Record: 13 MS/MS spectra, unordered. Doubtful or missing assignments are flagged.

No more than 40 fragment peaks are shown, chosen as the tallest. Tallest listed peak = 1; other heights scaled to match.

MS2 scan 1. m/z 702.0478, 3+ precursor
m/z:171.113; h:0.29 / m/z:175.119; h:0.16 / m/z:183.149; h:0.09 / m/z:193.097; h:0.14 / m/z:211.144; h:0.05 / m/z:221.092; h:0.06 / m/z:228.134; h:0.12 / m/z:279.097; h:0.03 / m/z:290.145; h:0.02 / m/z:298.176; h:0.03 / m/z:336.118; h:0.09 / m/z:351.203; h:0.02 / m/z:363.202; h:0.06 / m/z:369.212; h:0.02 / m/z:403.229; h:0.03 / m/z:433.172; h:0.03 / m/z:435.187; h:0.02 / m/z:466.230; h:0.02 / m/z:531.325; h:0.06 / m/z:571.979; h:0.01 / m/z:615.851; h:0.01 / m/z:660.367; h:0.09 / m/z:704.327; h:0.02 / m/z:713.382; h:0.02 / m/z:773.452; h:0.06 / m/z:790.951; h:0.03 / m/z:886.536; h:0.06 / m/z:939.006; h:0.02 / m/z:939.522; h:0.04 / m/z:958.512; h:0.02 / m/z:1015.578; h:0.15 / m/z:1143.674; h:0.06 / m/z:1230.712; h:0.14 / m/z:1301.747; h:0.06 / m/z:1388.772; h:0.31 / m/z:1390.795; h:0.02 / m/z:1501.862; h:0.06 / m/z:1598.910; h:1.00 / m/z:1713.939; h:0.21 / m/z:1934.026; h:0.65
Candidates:
1. AVGYDPLSASKELIEKLDR | 0.99
Bonds covered: 17 of 18
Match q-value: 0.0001
From protein: Putative inosine-5'-monophosphate dehydrogenase (NVIE_023640, A0A060HJ75)
Order not shown by the fragments: A1-V2
Assignments: 1598.910 [y(14)], 1934.026 [y(17)], 1388.772 [y(12)], 171.113 [b(2)], 1713.939 [y(15)], 175.119 [y(1)], 1015.578 [y(8)], 1230.712 [y(10)], 193.097 [int. GY-CO], 228.134 [b(3)], 660.367 [y(5)], 336.118 [int. GYD], 183.149 [int. PL-CO], 1501.862 [y(13)], 773.452 [y(6)], 886.536 [y(7)], 221.092 [int. GY], 531.325 [y(4)], 1143.674 [y(9)], 1301.747 [y(11)], 211.144 [int. PL], 298.176 [int. PLS], 403.229 [y(3)], 790.951 [y(14)-H2O²⁺], 279.097 [int. YD], 433.172 [int. GYDP], 290.145 [y(2)], 435.187 [int. VGYD], 939.006 [y(16)²⁺], 958.512 [y(17)-H2O²⁺], 369.212 [int. PLSA], 615.851 [y(10)²⁺]

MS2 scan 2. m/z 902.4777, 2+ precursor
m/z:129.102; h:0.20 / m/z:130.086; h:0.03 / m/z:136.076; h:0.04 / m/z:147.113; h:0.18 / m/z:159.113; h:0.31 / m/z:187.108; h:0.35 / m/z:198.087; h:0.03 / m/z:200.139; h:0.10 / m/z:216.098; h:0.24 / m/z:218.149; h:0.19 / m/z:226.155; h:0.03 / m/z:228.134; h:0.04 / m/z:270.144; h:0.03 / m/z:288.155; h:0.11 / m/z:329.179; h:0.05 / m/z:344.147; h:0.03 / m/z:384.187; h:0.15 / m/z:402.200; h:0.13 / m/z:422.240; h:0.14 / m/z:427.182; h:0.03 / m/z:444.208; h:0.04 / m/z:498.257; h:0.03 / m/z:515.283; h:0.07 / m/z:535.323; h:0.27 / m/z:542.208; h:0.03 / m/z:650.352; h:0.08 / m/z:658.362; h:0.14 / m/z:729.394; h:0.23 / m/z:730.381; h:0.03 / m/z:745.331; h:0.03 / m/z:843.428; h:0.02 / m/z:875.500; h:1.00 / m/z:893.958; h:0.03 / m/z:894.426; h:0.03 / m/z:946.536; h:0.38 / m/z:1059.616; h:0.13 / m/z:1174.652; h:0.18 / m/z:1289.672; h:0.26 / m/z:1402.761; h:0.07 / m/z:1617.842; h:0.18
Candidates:
1. SVTNLDDLAPKDLGFAK | 0.99
Bonds covered: 13 of 16
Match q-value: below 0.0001
From protein: Archaeal thermosome (ths3, A0A060HRT5)
Order not shown by the fragments: S1-V2, P10-K11, G14-F15
Assignments: 875.500 [y(8)], 946.536 [y(9)], 187.108 [b(2)], 159.113 [a(2)], 535.323 [y(5)], 1289.672 [y(12)], 216.098 [int. TN], 129.102 [y(1)-H2O], 218.149 [y(2)], 147.113 [y(1)], 1174.652 [y(11)], 1617.842 [y(15)], 384.187 [b(4)-H2O], 422.240 [y(4)], 1059.616 [y(10)], 402.200 [b(4)], 288.155 [b(3)], 200.139 [y(2)-H2O], 650.352 [y(6)], 515.283 [b(5)], 1402.761 [y(13)], 329.179 [int. TNL], 228.134 [int. NL], 444.208 [int. TNLD], 498.257 [b(5)-NH3], 270.144 [b(3)-H2O], 893.958 [precursor-NH3²⁺], 130.086 [y(1)-NH3], 745.331 [b(7)], 198.087 [int. TN-H2O], 226.155 [int. PK], 344.147 [int. LDD]

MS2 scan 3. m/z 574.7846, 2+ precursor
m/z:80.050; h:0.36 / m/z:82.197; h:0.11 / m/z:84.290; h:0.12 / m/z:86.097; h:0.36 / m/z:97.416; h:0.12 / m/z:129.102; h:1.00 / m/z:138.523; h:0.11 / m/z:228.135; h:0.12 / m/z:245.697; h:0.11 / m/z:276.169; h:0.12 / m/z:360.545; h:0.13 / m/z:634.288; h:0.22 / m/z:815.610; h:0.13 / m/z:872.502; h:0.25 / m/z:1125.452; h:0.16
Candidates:
1. INISSPDQM(ox)K | 0.60
Assignments: 129.102 [y(1)-H2O], 86.097 [immonium L/I], 634.288 [y(5)], 228.135 [b(2)]

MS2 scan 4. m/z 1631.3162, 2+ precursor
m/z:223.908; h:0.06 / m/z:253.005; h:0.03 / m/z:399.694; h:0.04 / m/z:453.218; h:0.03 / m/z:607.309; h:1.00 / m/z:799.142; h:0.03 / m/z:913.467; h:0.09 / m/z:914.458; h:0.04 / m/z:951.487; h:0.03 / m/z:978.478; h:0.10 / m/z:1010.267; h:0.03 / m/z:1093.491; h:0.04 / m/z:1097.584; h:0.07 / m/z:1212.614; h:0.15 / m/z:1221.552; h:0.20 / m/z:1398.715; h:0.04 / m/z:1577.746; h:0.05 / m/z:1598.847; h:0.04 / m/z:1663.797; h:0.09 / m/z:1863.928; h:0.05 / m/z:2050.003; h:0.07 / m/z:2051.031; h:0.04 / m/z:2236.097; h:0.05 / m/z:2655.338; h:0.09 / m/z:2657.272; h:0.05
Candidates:
1. ALGLEADKDIADSVSLSELIQDELEPSFEK | 0.90
Bonds covered: 10 of 29
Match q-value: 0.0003
From protein: DNA-directed RNA polymerase subunit beta (rpoB, A0A060HG39)
Order not shown by the fragments: A1-D9, S13-V14, S15-L16, S17-I20, E23-E25, P26-K30
Assignments: 607.309 [y(5)], 1221.552 [y(10)], 1212.614 [b(12)], 978.478 [y(8)], 2655.338 [b(25)], 913.467 [b(9)], 1663.797 [y(14)], 1097.584 [b(11)], 2050.003 [y(18)], 1863.928 [y(16)], 2236.097 [y(20)], 1398.715 [b(14)], 1093.491 [y(9)], 1598.847 [b(16)]

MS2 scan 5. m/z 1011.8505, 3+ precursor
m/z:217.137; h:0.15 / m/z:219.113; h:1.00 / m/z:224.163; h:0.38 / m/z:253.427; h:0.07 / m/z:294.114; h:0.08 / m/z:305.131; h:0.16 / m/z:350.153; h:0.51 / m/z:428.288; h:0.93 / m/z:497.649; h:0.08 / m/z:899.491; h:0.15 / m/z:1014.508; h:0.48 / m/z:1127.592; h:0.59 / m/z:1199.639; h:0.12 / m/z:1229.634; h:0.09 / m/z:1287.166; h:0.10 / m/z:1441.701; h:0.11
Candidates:
1. AFMIDGNVLDRLFTGNAALDDLNEPALK | 0.60
Assignments: 219.113 [b(2)], 428.288 [y(4)], 1127.592 [y(10)], 350.153 [b(3)], 1014.508 [y(9)], 899.491 [y(8)]

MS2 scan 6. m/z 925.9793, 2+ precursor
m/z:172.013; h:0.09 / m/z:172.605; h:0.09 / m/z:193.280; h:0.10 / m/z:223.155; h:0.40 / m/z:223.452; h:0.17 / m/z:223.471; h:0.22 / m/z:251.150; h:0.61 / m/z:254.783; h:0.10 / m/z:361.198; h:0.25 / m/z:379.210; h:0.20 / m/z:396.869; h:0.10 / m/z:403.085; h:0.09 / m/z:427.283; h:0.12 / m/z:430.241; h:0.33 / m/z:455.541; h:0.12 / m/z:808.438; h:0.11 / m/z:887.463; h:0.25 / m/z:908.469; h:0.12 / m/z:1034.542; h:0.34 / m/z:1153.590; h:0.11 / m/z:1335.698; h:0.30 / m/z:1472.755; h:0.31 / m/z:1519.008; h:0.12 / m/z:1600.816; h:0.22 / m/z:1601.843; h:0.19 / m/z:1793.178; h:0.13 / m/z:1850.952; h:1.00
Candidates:
1. HLQHSTLFGLASEPSAR | 0.90
Bonds covered: 6 of 16
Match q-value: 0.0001
From protein: Adenosylmethionine-8-amino-7-oxononanoate aminotransferase (bioA, A0A060HGF1)
Order not shown by the fragments: H1-L2, S5-L7, G9-E13, P14-R17
Assignments: 1850.952 [precursor], 251.150 [b(2)], 223.155 [a(2)], 1034.542 [y(10)], 430.241 [y(4)], 1472.755 [y(14)], 1335.698 [y(13)], 361.198 [b(3)-H2O], 887.463 [y(9)], 1600.816 [y(15)], 379.210 [b(3)]

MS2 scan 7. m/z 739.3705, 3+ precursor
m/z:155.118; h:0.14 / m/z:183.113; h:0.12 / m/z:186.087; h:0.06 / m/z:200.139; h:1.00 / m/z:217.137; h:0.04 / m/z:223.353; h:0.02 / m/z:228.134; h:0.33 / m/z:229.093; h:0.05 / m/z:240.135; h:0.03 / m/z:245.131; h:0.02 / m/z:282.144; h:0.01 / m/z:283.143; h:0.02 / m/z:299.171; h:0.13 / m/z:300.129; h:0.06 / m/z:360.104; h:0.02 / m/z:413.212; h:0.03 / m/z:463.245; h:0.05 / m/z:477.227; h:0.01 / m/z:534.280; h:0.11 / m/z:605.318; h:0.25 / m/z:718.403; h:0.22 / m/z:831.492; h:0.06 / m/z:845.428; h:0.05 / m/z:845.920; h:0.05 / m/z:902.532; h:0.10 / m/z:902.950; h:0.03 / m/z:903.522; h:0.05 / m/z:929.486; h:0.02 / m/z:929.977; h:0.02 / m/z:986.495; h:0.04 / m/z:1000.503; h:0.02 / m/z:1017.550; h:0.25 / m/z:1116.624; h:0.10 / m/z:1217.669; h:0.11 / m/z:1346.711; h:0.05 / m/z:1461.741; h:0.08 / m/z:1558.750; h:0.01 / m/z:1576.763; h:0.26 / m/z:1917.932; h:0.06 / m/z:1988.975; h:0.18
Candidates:
1. NIANNLDDETVDALLAAC(cam)RK | 0.99
Bonds covered: 16 of 19
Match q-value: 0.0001
From protein: Oligoendopeptidase, pepF/M3 family (pepF, A0A060HNG9)
Order not shown by the fragments: N1-I2, C18-K20
Assignments: 200.139 [a(2)], 228.134 [b(2)], 1576.763 [y(14)], 605.318 [y(5)], 1017.550 [y(9)], 718.403 [y(6)], 1988.975 [y(18)], 299.171 [b(3)], 534.280 [y(4)], 1217.669 [y(11)], 1116.624 [y(10)], 902.532 [y(8)], 1461.741 [y(13)], 1917.932 [y(17)], 831.492 [y(7)], 300.129 [int. ANN], 186.087 [int. AN], 229.093 [int. NN], 463.245 [y(3)], 1346.711 [y(12)], 845.428 [y(15)²⁺], 413.212 [b(4)], 360.104 [int. DDE], 282.144 [b(3)-NH3], 1558.750 [y(14)-H2O]

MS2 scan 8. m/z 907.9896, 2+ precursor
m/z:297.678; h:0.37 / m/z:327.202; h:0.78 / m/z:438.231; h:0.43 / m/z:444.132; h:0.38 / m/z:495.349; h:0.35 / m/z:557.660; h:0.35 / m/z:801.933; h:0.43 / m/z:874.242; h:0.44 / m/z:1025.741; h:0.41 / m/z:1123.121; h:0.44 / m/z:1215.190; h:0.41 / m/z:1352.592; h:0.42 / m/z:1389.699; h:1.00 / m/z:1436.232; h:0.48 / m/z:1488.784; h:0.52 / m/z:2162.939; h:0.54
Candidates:
1. NVIVGLDYKDIFQYK | 0.60
Assignments: 1389.699 [y(11)], 327.202 [b(3)], 1488.784 [y(12)], 438.231 [y(3)]

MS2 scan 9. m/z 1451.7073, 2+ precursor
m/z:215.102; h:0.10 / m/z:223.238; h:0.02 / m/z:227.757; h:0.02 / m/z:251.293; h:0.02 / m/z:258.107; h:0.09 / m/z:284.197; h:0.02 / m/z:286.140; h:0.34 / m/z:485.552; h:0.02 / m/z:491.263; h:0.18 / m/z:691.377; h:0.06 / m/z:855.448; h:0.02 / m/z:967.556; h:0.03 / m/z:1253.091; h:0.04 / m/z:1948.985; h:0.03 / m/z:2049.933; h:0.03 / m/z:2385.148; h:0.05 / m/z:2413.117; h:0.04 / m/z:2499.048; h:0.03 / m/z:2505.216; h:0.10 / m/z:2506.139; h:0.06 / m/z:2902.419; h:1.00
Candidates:
1. DVALPQESDDRVFNWYLYTVC(cam)LAK | 0.60
Assignments: 2902.419 [precursor], 286.140 [b(3)], 491.263 [y(4)], 215.102 [b(2)], 691.377 [y(6)], 284.197 [int. VAL]

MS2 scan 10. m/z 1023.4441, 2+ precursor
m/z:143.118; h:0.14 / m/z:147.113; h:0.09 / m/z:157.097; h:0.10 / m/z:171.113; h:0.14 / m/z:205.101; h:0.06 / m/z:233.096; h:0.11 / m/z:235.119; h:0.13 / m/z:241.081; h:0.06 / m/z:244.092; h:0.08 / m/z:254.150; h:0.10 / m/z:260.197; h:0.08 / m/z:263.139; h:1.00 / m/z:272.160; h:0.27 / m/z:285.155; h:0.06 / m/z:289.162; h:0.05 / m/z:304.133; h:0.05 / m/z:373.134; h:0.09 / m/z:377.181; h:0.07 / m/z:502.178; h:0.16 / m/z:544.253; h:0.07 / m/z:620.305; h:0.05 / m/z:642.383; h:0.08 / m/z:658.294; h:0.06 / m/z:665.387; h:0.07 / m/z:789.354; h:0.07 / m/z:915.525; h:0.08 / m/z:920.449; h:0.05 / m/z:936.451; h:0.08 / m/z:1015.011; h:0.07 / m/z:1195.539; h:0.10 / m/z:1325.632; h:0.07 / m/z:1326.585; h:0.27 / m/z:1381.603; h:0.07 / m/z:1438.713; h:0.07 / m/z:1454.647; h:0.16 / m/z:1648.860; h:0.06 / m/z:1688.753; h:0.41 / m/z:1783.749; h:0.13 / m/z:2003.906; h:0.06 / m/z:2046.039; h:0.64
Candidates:
1. AVTMADDYQMNWDKNPF | 0.90
Bonds covered: 5 of 16
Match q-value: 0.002
From protein: Putative zinc-domain protein (NVIE_025370, A0A060HUP8)
Order not shown by the fragments: A1-V2, M4-W12, D13-K14, P16-F17
Assignments: 263.139 [y(2)], 272.160 [b(3)], 171.113 [b(2)], 143.118 [a(2)], 1783.749 [b(15)], 254.150 [b(3)-H2O], 377.181 [y(3)], 789.354 [y(6)-NH3], 544.253 [int. NWDK], 620.305 [y(5)], 304.133 [int. TMA]

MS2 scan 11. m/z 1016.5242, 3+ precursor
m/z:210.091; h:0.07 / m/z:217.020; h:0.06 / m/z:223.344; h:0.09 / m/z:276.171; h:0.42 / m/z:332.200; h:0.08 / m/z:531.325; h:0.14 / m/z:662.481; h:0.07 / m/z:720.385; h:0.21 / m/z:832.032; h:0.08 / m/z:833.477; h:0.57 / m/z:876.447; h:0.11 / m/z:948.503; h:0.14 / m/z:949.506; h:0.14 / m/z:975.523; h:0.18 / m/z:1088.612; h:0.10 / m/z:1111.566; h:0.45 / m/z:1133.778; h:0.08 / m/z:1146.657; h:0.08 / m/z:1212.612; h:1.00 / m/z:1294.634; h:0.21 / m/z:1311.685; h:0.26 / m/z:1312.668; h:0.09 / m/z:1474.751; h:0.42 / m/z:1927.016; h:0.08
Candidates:
1. AIFKATEDVINENKYVTYDLGGTASLSK | 0.90
Bonds covered: 13 of 27
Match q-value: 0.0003
From protein: Putative isocitrate/isopropylmalate dehydrogenase (icd, A0A060HKT0)
Order not shown by the fragments: A1-F3, T6-D8, N11-K14, G21-K28
Assignments: 1212.612 [y(12)], 833.477 [y(9)], 1111.566 [y(11)], 276.171 [int. FK], 1474.751 [y(14)], 1311.685 [y(13)], 1294.634 [y(24)²⁺], 720.385 [y(8)], 975.523 [b(9)], 949.506 [y(10) 13C], 948.503 [y(10)], 531.325 [b(5)], 876.447 [b(8)], 1088.612 [b(10)], 332.200 [b(3)]

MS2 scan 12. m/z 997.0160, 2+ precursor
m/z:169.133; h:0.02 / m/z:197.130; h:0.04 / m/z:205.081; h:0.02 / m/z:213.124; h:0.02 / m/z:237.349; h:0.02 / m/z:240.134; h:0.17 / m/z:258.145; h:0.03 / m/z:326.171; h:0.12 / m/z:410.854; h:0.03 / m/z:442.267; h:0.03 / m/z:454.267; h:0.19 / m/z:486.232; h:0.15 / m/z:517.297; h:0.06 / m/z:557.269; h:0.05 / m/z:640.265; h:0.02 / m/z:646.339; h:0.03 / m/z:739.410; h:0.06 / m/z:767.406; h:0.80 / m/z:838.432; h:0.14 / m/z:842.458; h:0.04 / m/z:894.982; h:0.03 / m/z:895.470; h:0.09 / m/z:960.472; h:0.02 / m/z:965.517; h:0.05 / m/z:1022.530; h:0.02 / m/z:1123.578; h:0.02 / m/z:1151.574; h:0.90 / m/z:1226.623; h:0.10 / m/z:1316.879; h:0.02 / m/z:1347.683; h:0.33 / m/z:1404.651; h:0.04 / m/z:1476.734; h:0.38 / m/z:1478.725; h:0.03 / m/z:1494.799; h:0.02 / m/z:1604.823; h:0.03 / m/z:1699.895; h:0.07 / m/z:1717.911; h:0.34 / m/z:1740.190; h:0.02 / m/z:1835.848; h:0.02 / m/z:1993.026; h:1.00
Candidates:
1. VDRDAPLPTGEPVEKIAEG | 0.99
Bonds covered: 11 of 18
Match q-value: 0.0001
From protein: Uncharacterized protein (NVIE_006130, A0A060HML3)
Order not shown by the fragments: V1-D4, P6-L7, P8-T9, P12-V13, E18-G19
Assignments: 1993.026 [precursor], 1151.574 [b(11)], 767.406 [b(7)], 1476.734 [b(14)], 1717.911 [b(16)], 1347.683 [b(13)], 454.267 [int. PVEK], 240.134 [int. EK-H2O], 486.232 [b(4)], 326.171 [int. EPV], 1226.623 [y(12)], 1699.895 [b(16)-H2O], 517.297 [y(5)], 739.410 [a(7)], 557.269 [b(5)], 965.517 [b(9)], 197.130 [int. PV], 842.458 [y(8)], 1604.823 [b(15)], 258.145 [int. EK], 442.267 [int. EKIA], 646.339 [y(6)], 894.982 [b(17)²⁺], 1022.530 [b(10)], 205.081 [y(2)], 1123.578 [a(11)], 169.133 [int. PV-CO]

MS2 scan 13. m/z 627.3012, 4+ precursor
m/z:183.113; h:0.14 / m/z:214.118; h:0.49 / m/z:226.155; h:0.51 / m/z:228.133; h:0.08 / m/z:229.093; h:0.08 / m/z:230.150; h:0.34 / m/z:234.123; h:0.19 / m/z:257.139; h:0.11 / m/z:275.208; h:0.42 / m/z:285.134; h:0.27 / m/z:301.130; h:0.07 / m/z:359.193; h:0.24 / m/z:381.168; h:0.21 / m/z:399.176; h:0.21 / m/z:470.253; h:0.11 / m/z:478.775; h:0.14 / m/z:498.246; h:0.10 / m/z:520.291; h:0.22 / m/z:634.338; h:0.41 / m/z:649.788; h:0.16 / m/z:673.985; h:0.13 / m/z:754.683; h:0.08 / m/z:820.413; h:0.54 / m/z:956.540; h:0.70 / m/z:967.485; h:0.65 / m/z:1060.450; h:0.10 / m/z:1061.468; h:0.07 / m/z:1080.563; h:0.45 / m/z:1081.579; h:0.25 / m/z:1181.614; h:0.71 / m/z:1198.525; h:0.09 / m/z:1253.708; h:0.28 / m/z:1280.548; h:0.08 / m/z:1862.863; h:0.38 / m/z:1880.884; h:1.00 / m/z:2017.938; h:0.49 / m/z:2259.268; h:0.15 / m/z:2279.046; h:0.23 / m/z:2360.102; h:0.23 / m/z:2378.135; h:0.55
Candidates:
1. GAVNFHGGGYNNHTLFWNNMKK | 0.99
Bonds covered: 12 of 21
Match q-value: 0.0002
From protein: Superoxide dismutase (sodA, A0A060HP82)
Order not shown by the fragments: G1-A2, N4-F5, G7-H13, N19-M20
Assignments: 1880.884 [y(16)], 1181.614 [y(9)], 967.485 [y(7)], 2378.135 [y(20)], 820.413 [y(6)], 214.118 [int. VN], 2017.938 [y(17)], 1080.563 [y(8)], 275.208 [y(2)], 634.338 [y(5)], 1862.863 [y(16)-H2O], 285.134 [int. FH], 2279.046 [y(19)], 2360.102 [b(21)], 520.291 [y(4)], 399.176 [int. NFH], 257.139 [int. FH-CO], 498.246 [int. VNFH], 229.093 [int. NN], 228.133 [b(3)], 301.130 [int. WN]

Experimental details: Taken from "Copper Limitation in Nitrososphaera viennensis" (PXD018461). Derived from Nitrososphaera viennensis EN76. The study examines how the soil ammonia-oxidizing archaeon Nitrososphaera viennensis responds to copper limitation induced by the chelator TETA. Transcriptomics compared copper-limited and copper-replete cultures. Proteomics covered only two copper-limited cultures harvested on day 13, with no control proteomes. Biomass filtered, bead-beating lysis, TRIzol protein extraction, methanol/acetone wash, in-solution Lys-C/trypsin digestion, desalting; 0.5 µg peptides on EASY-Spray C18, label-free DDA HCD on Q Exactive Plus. Digestion enzyme: trypsin. What were the spectra measured on? Q Exactive Plus. Multiply charged fragments may be listed at their singly charged m/z, since the data were charge-deconvoluted.